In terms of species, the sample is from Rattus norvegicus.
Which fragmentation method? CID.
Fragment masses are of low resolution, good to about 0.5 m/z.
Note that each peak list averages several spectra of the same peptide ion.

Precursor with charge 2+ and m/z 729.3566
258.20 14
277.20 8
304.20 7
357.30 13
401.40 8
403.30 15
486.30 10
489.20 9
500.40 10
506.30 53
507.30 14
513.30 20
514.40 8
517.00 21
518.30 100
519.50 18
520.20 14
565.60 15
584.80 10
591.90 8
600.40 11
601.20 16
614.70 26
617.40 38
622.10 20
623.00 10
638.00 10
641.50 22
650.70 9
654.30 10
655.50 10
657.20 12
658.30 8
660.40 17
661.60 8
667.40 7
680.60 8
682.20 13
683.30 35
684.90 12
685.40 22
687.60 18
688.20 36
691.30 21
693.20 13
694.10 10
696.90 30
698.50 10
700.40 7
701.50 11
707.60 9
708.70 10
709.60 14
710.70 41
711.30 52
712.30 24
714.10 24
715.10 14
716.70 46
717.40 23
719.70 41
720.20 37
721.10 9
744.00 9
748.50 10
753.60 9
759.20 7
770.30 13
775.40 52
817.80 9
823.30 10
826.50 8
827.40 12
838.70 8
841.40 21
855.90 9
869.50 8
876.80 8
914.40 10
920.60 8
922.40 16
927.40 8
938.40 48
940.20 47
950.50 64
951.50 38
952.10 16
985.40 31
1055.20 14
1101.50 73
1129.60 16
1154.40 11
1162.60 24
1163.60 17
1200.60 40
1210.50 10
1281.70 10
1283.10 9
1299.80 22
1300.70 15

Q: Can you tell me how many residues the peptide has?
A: Residue count: 12.

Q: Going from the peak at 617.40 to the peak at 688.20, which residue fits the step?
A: The step is 70.80; alanine (A) has residue mass 71.04 and matches it.

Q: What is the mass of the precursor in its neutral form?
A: Neutral mass = 2 × (m/z − 1.00728) = 1456.699 Da.

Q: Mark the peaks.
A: 304.20 y2 +ER, 403.30 y3 +V, 518.30 y4 +D, 617.40 y5 +V, 688.20 y6 +A, 775.40 y7 +S, 938.40 y8 +Y, 1101.50 y9 +Y, 1200.60 y10 +V, 258.20 b2 +AW, 357.30 b3 +V, 520.20 b4 +Y, 683.30 b5 +Y, 770.30 b6 +S, 841.40 b7 +A, 591.90 y10-H2O 2+, 823.30 b7-H2O, 922.40 b8-H2O, 720.20 p-H2O 2+

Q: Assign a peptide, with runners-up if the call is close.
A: {"AWVYYSAVDVER": "near certain"}

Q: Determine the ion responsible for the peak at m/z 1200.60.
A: The ion y10 gives the peak at m/z 1200.60; it corresponds to the last 10 residues (VYYSAVDVER), charge 1+.

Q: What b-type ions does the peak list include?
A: b2, b3, b4, b5, b6 and b7.

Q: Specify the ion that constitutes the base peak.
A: Ion: y4. m/z: 518.30. Corresponds to the last 4 residues (DVER), charge 1+.